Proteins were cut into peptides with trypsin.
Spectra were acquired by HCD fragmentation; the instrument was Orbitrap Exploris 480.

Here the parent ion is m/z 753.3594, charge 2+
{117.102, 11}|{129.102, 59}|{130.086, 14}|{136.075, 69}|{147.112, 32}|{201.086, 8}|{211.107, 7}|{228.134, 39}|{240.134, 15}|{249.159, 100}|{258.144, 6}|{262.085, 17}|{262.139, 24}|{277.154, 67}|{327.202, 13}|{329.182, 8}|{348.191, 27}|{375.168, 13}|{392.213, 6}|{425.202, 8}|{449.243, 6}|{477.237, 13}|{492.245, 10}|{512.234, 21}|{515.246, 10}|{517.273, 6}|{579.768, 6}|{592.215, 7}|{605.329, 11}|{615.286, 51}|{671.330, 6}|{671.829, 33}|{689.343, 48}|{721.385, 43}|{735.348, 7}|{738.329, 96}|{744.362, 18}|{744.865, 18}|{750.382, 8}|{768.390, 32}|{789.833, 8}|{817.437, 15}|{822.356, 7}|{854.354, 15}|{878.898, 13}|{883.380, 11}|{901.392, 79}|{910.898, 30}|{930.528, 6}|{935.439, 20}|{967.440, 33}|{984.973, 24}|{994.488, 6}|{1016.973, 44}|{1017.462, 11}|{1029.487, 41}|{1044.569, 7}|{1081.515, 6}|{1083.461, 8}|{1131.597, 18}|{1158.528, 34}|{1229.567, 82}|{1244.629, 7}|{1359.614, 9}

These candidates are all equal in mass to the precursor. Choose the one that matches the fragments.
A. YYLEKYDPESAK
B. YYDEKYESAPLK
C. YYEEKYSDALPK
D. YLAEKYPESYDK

Answer: D (YLAEKYPESYDK). Matched b and y fragment ions: 3 for A, 3 for B, 3 for C and 21 for D.

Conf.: 0.99
Fragment matches: 249.16 = a2, 738.33 = y6, 1229.57 = y10, 901.39 = y7, 136.08 = imm(Y), 277.15 = b2, 129.10 = y1-H2O, 615.29 = y10 2+, 1029.49 = y8, 1158.53 = y9, 671.83 = y11 2+, 768.39 = b6, 147.11 = y1, 348.19 = b3, 262.14 = y2, 512.23 = y4, 744.87 = prec-H2O 2+ 13C, 744.36 = prec-H2O 2+, 240.13 = int(EK-H2O), 130.09 = y1-NH3, 477.24 = b4, 605.33 = b5, 883.38 = y7-H2O, 515.25 = y8 2+, 492.25 = int(AEKY), 1359.61 = b11, 425.20 = y3, 750.38 = b6-H2O, 329.18 = int(AEK), 201.09 = int(AE), 994.49 = b8, 258.14 = int(EK), 579.77 = y9 2+, 1081.52 = b9
Probably mixed in: M(ox)NLSNLKPAEGSTK, charge 2, m/z 753.38; its peaks: 262.09 = b2, 375.17 = b3, 392.21 = y4, 689.34 = y7, 817.44 = y8, 930.53 = y9, 1044.57 = y10, 1131.60 = y11